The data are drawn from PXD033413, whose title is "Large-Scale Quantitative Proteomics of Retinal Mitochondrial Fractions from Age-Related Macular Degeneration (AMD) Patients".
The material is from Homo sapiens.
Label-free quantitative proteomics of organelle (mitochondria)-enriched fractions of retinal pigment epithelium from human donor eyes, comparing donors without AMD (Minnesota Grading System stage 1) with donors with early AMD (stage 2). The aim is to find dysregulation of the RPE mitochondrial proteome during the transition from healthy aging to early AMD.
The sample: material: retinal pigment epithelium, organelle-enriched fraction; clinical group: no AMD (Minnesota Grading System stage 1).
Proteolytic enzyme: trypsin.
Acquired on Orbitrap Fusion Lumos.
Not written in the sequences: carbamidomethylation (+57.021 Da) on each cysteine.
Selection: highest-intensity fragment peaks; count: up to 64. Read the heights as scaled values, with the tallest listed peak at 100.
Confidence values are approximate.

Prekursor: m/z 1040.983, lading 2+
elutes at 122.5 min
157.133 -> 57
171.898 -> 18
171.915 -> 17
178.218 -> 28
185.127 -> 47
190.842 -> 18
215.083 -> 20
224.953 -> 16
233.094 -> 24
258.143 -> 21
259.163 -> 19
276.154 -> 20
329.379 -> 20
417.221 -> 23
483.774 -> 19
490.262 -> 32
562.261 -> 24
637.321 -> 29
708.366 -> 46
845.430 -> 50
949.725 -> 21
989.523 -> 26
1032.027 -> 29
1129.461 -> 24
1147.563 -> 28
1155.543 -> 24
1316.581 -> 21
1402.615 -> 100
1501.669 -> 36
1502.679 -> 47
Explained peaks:
mz,ion
1155.543,y10+
1402.615,y12+
1501.669,y13+
185.127,b2+
417.221,b4+
258.143,y2-NH3+
562.261,b5-H2O+
157.133,a2+
1502.679,y13+ isotope
Interpretation: AIMTYVSCYYHAFAGAQK
Chance of being right: 90%
Alternative assignments: none close
Modified residues: only the fixed ones; Formula: C95H137N23O26S2; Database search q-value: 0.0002; Protein's organism: Homo sapiens; Residues the ladder does not order: A1-I2, M3-T4, S7-C8, Y9-K18